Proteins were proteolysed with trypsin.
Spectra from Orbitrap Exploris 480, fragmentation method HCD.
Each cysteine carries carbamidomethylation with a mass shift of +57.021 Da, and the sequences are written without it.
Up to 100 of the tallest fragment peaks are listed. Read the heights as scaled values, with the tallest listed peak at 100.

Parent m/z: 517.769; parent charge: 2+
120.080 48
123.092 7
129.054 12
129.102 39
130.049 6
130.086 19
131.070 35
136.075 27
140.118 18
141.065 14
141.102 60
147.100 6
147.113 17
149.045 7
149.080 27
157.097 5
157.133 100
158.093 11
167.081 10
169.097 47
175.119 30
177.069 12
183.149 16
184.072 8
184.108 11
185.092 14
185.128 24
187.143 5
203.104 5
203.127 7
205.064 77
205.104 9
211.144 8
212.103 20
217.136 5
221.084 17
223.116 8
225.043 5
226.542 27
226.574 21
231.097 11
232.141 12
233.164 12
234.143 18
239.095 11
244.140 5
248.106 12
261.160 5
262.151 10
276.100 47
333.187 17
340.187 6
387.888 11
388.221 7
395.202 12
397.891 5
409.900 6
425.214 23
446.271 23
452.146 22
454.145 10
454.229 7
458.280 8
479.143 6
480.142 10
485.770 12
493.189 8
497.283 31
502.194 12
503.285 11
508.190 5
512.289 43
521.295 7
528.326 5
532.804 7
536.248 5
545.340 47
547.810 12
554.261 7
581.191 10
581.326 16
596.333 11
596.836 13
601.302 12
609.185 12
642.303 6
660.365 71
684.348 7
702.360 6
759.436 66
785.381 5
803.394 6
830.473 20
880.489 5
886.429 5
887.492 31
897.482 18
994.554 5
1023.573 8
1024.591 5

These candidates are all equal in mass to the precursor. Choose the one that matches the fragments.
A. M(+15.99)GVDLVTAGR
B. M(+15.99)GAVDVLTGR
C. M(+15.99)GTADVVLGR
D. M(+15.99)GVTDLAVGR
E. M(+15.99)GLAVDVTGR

M(+15.99)GAVDVLTGR, choice B. Count the b and y ions that match: 7 for A, 12 for B, 6 for C, 6 for D and 8 for E.

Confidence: 99%
Peaks accounted for: 175.119 y1; 232.141 y2; 333.187 y3; 446.271 y4; 545.340 y5; 660.365 y6; 759.436 y7; 830.473 y8; 887.492 y9; 205.064 b2; 276.100 b3; 803.394 b8; 158.093 y1-NH3; 141.065 b2-CH4SO; 212.103 b3-CH4SO; 785.381 b8-H2O; 177.069 a2; 248.106 a3; 485.770 precursor-CH4SO 2+